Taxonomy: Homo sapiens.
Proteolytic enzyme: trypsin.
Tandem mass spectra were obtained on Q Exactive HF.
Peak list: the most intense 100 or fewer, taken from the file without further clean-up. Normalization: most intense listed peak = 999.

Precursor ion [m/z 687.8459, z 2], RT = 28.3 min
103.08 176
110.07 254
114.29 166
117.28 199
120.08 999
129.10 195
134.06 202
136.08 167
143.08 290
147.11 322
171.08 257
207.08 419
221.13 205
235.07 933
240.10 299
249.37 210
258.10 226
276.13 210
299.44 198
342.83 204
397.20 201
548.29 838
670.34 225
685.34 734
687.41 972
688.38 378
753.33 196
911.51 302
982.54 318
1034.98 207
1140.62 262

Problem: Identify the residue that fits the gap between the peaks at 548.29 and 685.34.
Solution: That is a gap of 137.05, so it matches histidine (H) (residue mass 137.06).

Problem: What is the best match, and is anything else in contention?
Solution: M(ox)SSAALIHHYTK, near certain, 99%

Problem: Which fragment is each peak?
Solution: 235.07 = b_2, 548.29 = y_4, 685.34 = y_5, 207.08 = a_2, 147.11 = y_1, 982.54 = y_8, 911.51 = y_7, 143.08 = internal AA, 1140.62 = y_10, 171.08 = b_2-CH4SO, 110.07 = imm H, 129.10 = y_1-H2O, 136.08 = imm Y